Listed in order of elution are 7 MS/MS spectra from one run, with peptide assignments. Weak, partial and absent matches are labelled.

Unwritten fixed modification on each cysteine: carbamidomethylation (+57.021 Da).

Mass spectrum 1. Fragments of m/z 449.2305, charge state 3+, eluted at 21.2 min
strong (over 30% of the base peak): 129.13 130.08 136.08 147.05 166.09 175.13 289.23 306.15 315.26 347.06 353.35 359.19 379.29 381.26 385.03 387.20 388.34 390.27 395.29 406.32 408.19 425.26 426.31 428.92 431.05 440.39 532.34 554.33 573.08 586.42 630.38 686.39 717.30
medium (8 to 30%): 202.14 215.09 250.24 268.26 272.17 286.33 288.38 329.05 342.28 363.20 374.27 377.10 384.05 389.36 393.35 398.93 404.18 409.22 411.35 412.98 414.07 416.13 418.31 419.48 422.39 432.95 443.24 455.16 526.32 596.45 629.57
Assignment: SSDRVDGPASNLK
How sure: fairly confident, 85%
Other candidates: other [doubtful, 15%]
Assigned peaks:
- y_1 or a_2, 147.05
- y_1-18, 129.13
- b_2, 175.13
- y_6^2+, 315.26
- y_5, 532.34
- b_7, 717.30
- b_7^2+, 359.19
- y_11^2+, 586.42
- y_7, 686.39
- b_3-18, 272.17
- y_3, 374.27

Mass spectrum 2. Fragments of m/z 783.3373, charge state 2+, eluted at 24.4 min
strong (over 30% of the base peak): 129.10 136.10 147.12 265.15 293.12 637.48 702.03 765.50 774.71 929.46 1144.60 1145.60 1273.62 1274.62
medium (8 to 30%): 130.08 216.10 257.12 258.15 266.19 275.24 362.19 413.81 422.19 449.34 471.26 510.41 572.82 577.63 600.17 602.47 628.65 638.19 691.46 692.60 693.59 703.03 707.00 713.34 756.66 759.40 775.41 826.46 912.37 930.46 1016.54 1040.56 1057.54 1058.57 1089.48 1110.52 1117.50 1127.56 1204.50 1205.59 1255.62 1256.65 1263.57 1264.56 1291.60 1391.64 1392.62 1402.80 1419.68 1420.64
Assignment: YEESQSELESSQK, carrying a sodium ion in place of a proton (+21.982 Da) at an undetermined site
How sure: fairly confident, 90%
Other candidates: nothing close
Assigned peaks:
- y_11, 1273.62
- a_2, 265.15
- b_2, 293.12
- parent-18^2+, 774.71
- y_10, 1144.60
- y_12^2+, 702.03
- y_11^2+ or b_5, 637.48
- y_10 iso1, 1145.60
- y_11 iso1, 1274.62
- y_1, 147.12
- y_1-18, 129.10
- y_8, 929.46
- b_11, 1291.60
- y_4, 449.34
- y_6, 713.34
- a_11, 1263.57
- b_9, 1117.50
- y_2-17, 258.15
- b_12, 1419.68
- b_3, 422.19
- y_10-17, 1127.56
- y_9, 1057.54
- y_12, 1402.80
- a_12, 1391.64
- y_8 iso1, 930.46
- y_3, 362.19
- b_10, 1204.50
- y_10^2+, 572.82
- y_9 iso1, 1058.57
- y_11-18, 1255.62
- y_2, 275.24
- a_9, 1089.48
- y_9-17, 1040.56
- b_10 iso1, 1205.59

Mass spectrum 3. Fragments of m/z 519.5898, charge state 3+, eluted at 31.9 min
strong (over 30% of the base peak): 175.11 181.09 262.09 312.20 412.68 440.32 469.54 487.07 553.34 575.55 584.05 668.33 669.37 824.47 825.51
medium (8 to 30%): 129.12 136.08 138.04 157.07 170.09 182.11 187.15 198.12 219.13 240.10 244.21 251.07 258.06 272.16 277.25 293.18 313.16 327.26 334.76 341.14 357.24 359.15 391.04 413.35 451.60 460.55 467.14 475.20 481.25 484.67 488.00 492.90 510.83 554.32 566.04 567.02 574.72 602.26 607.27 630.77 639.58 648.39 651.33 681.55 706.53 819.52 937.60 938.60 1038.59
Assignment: NM(ox)EQTIK(fo)DLQHR
How sure: fairly confident, 90%
Other candidates: nothing close
Assigned peaks:
- y_6, 824.47
- y_5, 668.33
- y_4, 553.34
- y_2, 312.20
- y_3, 440.32
- y_6 iso1, 825.51
- y_1, 175.11
- y_6^2+, 412.68
- b_2, 262.09
- y_9^2+, 584.05
- y_5 iso1, 669.37
- y_7^2+, 469.54
- y_4^2+, 277.25
- y_8, 1038.59
- b_5-18, 602.26
- y_4 iso1, 554.32
- y_7, 937.60
- y_5-17, 651.33
- y_5^2+, 334.76
- y_10^2+, 648.39

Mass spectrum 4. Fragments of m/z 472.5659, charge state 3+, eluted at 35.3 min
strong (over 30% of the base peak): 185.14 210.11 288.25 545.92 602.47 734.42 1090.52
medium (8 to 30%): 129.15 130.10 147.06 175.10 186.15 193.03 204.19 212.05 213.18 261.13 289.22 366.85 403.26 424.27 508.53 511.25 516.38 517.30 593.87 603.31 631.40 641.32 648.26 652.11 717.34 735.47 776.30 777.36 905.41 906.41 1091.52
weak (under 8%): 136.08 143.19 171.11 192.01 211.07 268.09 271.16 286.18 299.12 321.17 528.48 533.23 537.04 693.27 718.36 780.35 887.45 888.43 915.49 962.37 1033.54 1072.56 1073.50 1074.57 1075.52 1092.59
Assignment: IVLGQEQDSYGGK with a sodium ion in place of a proton (+21.982 Da); the site is not settled
How sure: fairly confident, 90%
Other candidates: nothing close
Assigned peaks:
- a_2, 185.14
- y_11^2+, 602.47
- y_10^2+, 545.92
- y_10, 1090.52
- y_10 iso1, 1091.52
- b_2, 213.18
- y_8 or b_8, 905.41
- y_12^2+, 652.11
- y_3, 261.13
- y_1-18, 129.15
- y_6, 648.26
- y_2, 204.19
- y_1, 147.06
- y_7, 776.30
- y_4, 424.27
- y_5, 511.25
- imm(Y), 136.08
- y_10-17, 1073.50
- y_9, 1033.54

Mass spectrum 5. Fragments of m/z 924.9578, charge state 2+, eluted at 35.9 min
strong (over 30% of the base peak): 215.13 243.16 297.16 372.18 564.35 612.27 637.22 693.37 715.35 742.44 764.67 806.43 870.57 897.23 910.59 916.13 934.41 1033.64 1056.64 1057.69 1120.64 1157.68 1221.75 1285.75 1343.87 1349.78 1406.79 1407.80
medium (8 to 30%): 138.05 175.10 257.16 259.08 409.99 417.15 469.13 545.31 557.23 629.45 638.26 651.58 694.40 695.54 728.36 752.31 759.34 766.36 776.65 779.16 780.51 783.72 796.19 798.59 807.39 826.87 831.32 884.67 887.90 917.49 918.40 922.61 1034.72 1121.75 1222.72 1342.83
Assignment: LEEAGGATSVQIEM(ox)NK(fo)K
How sure: fairly confident, 90%
Other candidates: nothing close
Assigned peaks:
- b_2, 243.16
- y_7, 934.41
- a_2, 215.13
- y_10, 1221.75
- b_3, 372.18
- y_9, 1120.64
- y_5, 693.37
- y_13, 1406.79
- y_6, 806.43
- y_8, 1033.64
- y_13 iso1, 1407.80
- parent-18^2+, 916.13
- b_13, 1285.75
- y_4, 564.35
- y_12, 1349.78
- y_5 iso1, 694.40
- y_9 iso1, 1121.75
- y_10 iso1, 1222.72
- y_6 iso1, 807.39
- y_8 iso1, 1034.72
- b_6, 557.23
- y_7-17, 917.49

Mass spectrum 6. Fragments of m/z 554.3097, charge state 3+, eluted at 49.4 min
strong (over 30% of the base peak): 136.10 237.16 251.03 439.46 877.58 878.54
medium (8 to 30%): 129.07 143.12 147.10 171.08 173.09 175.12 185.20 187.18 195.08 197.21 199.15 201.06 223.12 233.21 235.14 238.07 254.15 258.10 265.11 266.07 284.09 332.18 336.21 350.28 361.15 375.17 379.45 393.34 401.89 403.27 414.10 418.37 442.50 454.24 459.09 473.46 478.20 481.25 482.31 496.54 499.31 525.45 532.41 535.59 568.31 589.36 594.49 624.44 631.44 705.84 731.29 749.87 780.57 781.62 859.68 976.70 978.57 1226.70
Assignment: TYAVSYVPK(fo)VAGLHK
How sure: fairly confident, 90%
Other candidates: nothing close
Assigned peaks:
- y_8, 877.58
- a_2, 237.16
- y_8^2+, 439.46
- y_8 iso1, 878.54
- imm(Y), 136.10
- b_2, 265.11
- b_3, 336.21
- y_6, 624.44
- y_1, 147.10
- y_7, 780.57
- y_2, 284.09
- y_3^2+, 199.15
- y_11, 1226.70
- y_9, 976.70
- y_5, 525.45
- y_4, 454.24
- y_7 iso1, 781.62

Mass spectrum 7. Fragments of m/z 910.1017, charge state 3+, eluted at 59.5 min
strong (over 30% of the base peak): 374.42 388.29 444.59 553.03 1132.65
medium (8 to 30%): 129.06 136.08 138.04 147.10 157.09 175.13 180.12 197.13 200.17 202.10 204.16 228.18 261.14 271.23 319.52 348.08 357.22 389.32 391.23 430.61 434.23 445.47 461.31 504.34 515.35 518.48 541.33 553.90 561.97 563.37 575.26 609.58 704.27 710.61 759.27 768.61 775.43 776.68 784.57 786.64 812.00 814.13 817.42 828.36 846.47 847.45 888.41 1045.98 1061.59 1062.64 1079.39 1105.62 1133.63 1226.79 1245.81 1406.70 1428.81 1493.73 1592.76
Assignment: RSEAPPHIFSISDN(deam)AYQYM(ox)LTDR
How sure: leaning, 80%
Other candidates: RSEAPPHIFSISDNAYQ(deam)YM(ox)LTDR [doubtful, 10%]; RSEAPPHIFSISDNAYQYM(ox)LTDR picked at isotope +1 [doubtful, 5%]
Assigned peaks for the first candidate:
- b_7^2+, 388.29
- b_8^2+ or b_4, 444.59
- b_10-18^2+ or y_8^2+, 553.03
- b_5^2+, 271.23
- b_10^2+, 561.97
- y_1, 175.13
- b_9^2+ or b_14^3+, 518.48
- imm(Y), 136.08
- b_7, 775.43
- b_11-18^2+, 609.58
- b_5, 541.33
- y_8, 1105.62
- y_1-18, 157.09
- b_21^3+ or y_6, 814.13
- a_1, 129.06
- y_3, 391.23
- y_11^2+, 704.27
- y_17^2+, 1045.98
- y_11, 1406.70
- b_8, 888.41
- y_4, 504.34
- y_12, 1493.73
- b_13-18^2+, 710.61

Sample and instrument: Organism(s): Homo sapiens. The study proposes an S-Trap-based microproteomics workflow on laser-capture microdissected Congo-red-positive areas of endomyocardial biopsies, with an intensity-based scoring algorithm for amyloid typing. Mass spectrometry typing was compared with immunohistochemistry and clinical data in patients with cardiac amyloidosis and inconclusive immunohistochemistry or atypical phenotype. Congo-red-stained endomyocardial biopsy sections; amyloid-rich areas laser-capture microdissected; S-Trap trypsin digestion; label-free nanoLC-MS/MS on Orbitrap Fusion. The sample: material: endomyocardial biopsy, amyloid-rich microdissected area; clinical group: cardiac amyloidosis; extract: S-Trap tryptic digest. The peptides result from digestion with trypsin. Fragment spectra were generated by HCD and measured on Orbitrap Fusion. Fragments were measured at unit resolution, so match them within 0.5 m/z.